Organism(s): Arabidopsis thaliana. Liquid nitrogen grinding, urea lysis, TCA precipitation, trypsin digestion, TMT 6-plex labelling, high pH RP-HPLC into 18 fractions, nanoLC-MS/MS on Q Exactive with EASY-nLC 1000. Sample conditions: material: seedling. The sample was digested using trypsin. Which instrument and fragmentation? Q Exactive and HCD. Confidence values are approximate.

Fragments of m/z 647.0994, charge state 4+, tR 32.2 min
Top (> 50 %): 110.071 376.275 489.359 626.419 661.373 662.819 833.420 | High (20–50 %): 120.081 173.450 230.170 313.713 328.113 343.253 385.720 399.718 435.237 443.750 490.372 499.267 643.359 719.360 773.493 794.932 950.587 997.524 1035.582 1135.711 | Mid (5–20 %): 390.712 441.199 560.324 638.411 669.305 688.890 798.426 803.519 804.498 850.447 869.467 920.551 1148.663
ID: (tmt)-TQTTHAQPDDLIDFFHLK(tmt) (confidence 99%)
Calculated mass: 2584.3691 Da | Precursor mass error: -0.2 ppm | Matched intensity: 83% | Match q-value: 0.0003 | Residues the ladder does not order: T1-T3, P8-D9
Labelled peaks: 376.275: y_1, 489.359: y_2, 626.419: y_3, 313.713: y_3^2, 773.493: y_4, 920.551: y_5, 1035.582: y_6, 1148.663: y_7, 688.890: y_9^2, 794.932: y_11^2, 560.324: b_3, 661.373: b_4, 798.426: b_5, 399.718: b_5^2, 869.467: b_6, 435.237: b_6^2, 997.524: b_7, 499.267: b_7^2, 662.819: b_10^2, 719.360: b_11^2, 833.420: b_13^2, 850.447: y_12-NH3^2, 643.359: b_4-H2O, 390.712: b_5-H2O^2, 328.113: int PDD, 441.199: int PDDL, 669.305: int PDDLID, 110.071: imm. H, 120.081: imm. F, 230.170: whole tag